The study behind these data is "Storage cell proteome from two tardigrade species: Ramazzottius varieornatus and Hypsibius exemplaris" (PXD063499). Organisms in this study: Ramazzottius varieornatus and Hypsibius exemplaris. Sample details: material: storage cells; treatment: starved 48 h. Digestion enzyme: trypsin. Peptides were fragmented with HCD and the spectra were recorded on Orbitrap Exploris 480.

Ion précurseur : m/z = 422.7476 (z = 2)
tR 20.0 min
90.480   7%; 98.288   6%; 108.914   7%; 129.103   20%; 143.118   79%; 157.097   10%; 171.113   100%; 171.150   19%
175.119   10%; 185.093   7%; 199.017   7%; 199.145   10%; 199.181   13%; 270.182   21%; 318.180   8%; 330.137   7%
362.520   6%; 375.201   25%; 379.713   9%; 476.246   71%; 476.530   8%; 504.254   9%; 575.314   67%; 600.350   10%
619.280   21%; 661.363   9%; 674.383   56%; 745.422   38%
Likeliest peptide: VAVVTGGNK, probability 0.99
PTMs: none; Calculated mass: 843.4814 Da; Error: -0.9 ppm; Matched intensity: 78%; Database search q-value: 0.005; Organism: Ramazzottius varieornatus; Neutral mass: 843.481 Da
Peak labels: 318.180 = y(3); 375.201 = y(4); 476.246 = y(5); 575.314 = y(6); 674.383 = y(7); 745.422 = y(8); 171.113 = b(2); 270.182 = b(3); 129.103 = y(1)-H2O; 143.118 = a(2); 171.150 = internal VV-CO; 199.145 = internal VV